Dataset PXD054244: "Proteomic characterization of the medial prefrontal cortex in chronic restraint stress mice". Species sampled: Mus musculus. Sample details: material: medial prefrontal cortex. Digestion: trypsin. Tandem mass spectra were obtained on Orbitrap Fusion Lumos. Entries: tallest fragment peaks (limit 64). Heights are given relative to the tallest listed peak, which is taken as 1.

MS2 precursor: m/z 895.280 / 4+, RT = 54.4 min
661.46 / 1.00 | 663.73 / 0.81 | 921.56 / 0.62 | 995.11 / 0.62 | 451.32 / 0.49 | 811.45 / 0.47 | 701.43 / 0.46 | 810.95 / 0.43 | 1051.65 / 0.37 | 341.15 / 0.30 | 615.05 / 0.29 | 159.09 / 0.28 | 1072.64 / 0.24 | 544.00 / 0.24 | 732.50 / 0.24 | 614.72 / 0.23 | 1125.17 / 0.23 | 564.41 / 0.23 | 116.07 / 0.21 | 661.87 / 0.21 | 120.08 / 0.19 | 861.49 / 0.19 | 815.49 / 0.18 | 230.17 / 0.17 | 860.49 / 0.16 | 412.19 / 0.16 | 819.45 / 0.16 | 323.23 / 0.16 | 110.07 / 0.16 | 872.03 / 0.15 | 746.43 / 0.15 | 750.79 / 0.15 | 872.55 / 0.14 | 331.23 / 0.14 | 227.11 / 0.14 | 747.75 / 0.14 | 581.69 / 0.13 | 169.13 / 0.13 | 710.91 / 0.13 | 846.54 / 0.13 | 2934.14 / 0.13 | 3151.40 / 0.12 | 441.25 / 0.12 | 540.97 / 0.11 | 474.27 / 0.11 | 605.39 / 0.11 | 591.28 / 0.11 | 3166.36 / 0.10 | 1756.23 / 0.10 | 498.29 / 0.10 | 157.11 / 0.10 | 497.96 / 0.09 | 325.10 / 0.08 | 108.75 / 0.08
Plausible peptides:
  (tmtpro)-ESK(tmtpro)K(tmtpro)EDLVFIFWAPENAPLK(tmtpro) (confidence 0.99)
PTMs: a TMTpro tag on the N-terminus, a TMTpro tag on K3, a TMTpro tag on K4 and a TMTpro tag on K20
Elemental formula: C144[13C]28H269N29[15N]8O43
Explained intensity: 62%
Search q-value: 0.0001
Source protein: Cofilin-1 (Cfl1, P18760)
Residues: 93-112
Marked peaks:
451.32,y1 +K(tmtpro)
564.41,y2 +L
661.46,y3 +P
331.23,y3 2+
732.50,y4 +A
846.54,y5 +N
1072.64,y7 +PE
815.49,b6 2+
544.00,b6 3+
872.03,b7 2+ +L
581.69,b7 3+
921.56,b8 2+ +V
614.72,b8 3+
995.11,b9 2+ +F
663.73,b9 3+
1051.65,b10 2+ +I
701.43,b10 3+
1125.17,b11 2+ +F
860.49,y12-NH3 2+
227.11,int. PE
341.15,int. PEN
412.19,int. APEN
120.08,Imm-F
159.09,Imm-W